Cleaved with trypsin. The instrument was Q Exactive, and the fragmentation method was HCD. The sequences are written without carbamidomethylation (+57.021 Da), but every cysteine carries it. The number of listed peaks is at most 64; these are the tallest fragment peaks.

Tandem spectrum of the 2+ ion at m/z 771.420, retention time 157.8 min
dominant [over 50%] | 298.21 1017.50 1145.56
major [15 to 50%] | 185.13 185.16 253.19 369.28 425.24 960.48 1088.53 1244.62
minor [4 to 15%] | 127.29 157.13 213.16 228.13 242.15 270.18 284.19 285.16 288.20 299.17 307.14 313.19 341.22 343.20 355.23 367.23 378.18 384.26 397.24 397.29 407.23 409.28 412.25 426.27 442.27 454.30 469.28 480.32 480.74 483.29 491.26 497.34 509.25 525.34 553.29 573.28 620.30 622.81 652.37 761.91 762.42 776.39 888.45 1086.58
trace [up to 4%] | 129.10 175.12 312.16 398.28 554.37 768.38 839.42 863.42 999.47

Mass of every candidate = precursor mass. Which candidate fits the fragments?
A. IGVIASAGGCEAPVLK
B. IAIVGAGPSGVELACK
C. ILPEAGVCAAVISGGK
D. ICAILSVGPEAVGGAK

IAIVGAGPSGVELACK (B). Matches (b and y ions) = 3 for A, 19 for B, 0 for C and 0 for D.

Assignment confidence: high, 99%
Peak labels: y2 +CK at 307.14, y3 +A at 378.18, y4 +L at 491.26, y5 +E at 620.30, y7 +GV at 776.39, y8 +S at 863.42, y9 +P at 960.48, y9^2 at 480.74, y10 +G at 1017.50, y10^2 at 509.25, y11 +A at 1088.53, y12 +G at 1145.56, y12^2 at 573.28, y13 +V at 1244.62, y13^2 at 622.81, b2 +IA at 185.13, b3 +I at 298.21, b5 +VG at 454.30, b6 +A at 525.34, y1-H2O at 129.10, a2 at 157.13, a6 at 497.34, int(IV-CO) at 185.16, int(IV) at 213.16, int(VGA) at 228.13, int(IVG) at 270.18, int(AIV) at 284.19, int(VGAG) at 285.16, int(AIVG) at 341.22